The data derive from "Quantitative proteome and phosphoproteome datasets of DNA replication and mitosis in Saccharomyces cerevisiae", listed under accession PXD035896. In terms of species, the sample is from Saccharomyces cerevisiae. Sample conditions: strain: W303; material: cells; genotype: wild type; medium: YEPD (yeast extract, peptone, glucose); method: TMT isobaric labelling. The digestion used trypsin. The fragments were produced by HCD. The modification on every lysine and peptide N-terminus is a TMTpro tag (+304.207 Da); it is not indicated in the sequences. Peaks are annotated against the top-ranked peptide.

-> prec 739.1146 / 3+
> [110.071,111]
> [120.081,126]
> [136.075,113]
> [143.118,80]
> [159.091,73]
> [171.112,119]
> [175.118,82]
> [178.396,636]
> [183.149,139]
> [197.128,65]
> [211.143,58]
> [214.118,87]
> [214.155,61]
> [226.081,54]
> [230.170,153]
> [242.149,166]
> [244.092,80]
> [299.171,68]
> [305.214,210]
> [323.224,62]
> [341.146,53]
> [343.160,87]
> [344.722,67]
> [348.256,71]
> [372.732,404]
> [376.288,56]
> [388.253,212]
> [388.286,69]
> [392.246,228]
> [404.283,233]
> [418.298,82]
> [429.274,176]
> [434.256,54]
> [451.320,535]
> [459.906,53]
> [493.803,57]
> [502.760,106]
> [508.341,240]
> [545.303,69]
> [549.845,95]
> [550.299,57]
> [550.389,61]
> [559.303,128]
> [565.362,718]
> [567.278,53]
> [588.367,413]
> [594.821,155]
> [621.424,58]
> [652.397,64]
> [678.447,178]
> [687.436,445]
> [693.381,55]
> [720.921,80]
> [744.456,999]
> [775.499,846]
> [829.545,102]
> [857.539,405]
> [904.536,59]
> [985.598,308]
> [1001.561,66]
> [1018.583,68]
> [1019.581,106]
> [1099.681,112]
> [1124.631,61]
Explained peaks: 451.320 = y1+ +K | 508.341 = y2+ +G | 565.362 = y3+ +G | 678.447 = y4+ +L | 775.499 = y5+ +P | 388.253 = y5++ | 904.536 = y6+ +E | 1018.583 = y7+ +N | 392.246 = b1+ +S | 588.367 = b3+ +PV | 687.436 = b4+ +V | 744.456 = b5+ +G | 857.539 = b6+ +I | 985.598 = b7+ +Q | 1001.561 = y7-NH3+ | 829.545 = a6+ | 143.118 = GI-CO internal | 171.112 = GI internal | 183.149 = PL-CO internal | 197.128 = PV internal | 211.143 = PL internal | 214.118 = VN internal | 214.155 = IQ-CO internal | 226.081 = NE-H2O internal | 242.149 = IQ internal | 244.092 = NE internal | 299.171 = GIQ internal | 341.146 = NEP internal | 343.160 = VNE internal | 305.214 = intact tag
Possible peptides:
* SPVVGIQIVNEPLGGK (99%)
Mods: only the fixed ones
Formula: C88[13C]14H173N21[15N]4O28
Calculated monoisotopic mass: 2214.3233 Da
Mass error: -0.6 ppm
Bonds covered: 13 of 15
Protein's organism: Saccharomyces cerevisiae